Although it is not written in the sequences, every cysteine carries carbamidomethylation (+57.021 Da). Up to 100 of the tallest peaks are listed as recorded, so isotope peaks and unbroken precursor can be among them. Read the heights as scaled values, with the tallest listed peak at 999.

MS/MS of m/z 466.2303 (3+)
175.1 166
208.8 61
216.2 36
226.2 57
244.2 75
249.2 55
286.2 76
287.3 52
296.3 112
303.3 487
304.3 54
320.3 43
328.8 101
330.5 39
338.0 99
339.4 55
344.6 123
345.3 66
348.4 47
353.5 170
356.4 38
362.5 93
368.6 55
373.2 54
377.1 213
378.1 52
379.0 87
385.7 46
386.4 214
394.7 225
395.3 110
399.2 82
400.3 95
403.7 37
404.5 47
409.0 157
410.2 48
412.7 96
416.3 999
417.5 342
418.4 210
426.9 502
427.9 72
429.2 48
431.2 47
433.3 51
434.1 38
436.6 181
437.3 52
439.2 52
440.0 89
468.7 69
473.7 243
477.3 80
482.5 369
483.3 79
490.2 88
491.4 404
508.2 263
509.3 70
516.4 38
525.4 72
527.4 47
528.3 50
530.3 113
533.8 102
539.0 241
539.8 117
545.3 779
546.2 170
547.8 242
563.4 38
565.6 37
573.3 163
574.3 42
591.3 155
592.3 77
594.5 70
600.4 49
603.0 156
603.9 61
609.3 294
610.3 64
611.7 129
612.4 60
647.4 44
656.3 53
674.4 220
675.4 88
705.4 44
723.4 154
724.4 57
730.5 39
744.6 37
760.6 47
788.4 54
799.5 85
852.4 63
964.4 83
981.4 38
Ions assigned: 175.1: y1 +R, 303.3: y2 +Q, 416.3: y3 +L, 545.3: y4 +E, 674.4: y5 +E, 788.4: y6 +N, 394.7: y6^2+, 530.3: y9^2+ +GLT, 508.2: b5, 609.3: b6 +T, 723.4: b7 +N, 362.5: b7^2+, 852.4: b8 +E, 426.9: b8^2+, 981.4: b9 +E, 491.4: b9^2+, 547.8: b10^2+ +L, 611.7: b11^2+ +Q, 528.3: y4-NH3, 656.3: y5-H2O, 377.1: b4-H2O, 490.2: b5-H2O, 591.3: b6-H2O, 296.3: b6-H2O^2+, 705.4: b7-H2O, 539.0: b10-H2O^2+, 603.0: b11-H2O^2+, 378.1: b4-H2O isotope, 417.5: y3 isotope, 509.3: b5 isotope, 546.2: y4 isotope, 592.3: b6-H2O isotope, 610.3: b6 isotope, 675.4: y5 isotope, 724.4: b7 isotope
Putative peptide: EHAGLTNEELQR, 0.99
Modifications: none; Formula: C57H93N19O22; Monoisotopic mass: 1395.6743 Da; Matched intensity: 58%; Protein match: tRNA (cytidine/uridine-2'-O-)-methyltransferase TrmJ (trmJ, Q88PL1); Neutral mass: 1395.669 Da

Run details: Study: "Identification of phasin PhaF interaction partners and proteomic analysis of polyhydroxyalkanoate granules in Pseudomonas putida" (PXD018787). Taxon: Pseudomonas putida KT2440. Sample details: strain: KT2440; material: soluble cell lysate, Ni-Sepharose eluate; treatment: His6-PhaF bait pull-down; medium: M63 nitrogen-limited minimal medium with 15 mM sodium octanoate; time: 24 hours; extract: Ni-Sepharose affinity elution. Cleavage enzyme: trypsin. The spectra come from LTQ Orbitrap Velos, and fragmentation was by CID. Fragment m/z values are accurate only to about 0.5.